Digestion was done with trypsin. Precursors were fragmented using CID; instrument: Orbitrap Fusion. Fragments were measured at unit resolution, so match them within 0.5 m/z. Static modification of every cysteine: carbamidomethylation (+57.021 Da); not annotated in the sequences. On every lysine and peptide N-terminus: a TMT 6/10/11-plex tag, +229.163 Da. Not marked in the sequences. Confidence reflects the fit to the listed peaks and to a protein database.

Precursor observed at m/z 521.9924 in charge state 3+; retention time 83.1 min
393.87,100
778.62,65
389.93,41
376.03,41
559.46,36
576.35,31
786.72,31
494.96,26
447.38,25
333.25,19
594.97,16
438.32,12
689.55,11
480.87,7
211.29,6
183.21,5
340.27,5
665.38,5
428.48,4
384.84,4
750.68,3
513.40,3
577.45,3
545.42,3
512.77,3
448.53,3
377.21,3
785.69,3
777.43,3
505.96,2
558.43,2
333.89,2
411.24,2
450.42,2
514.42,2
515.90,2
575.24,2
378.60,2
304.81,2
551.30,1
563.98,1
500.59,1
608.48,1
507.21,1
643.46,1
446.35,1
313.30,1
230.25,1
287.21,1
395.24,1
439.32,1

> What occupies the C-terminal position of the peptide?
K, that is, lysine.

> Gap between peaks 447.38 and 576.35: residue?
It works out to 128.97, which fits glutamate (E) (residue mass 129.04).

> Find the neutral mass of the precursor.
Computed: 1562.955 Da. Method: (m/z − 1.00728) × 3.

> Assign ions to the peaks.
y1 376.03
y2 447.38
y3 576.35
y4 689.55
y5 786.72
y5++ 393.87
b5 665.38
b5++ 333.25
b6 778.62
b6++ 389.93
b8++ 494.96
b9++ 559.46
b10++ 594.97
y3-H2O 558.43
y5-H2O++ 384.84
b2 or b7++ 438.32
y1 M+1 377.21
y2 M+1 448.53
y3 M+1 577.45

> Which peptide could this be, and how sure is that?
AHLGGLPLEAK, 99%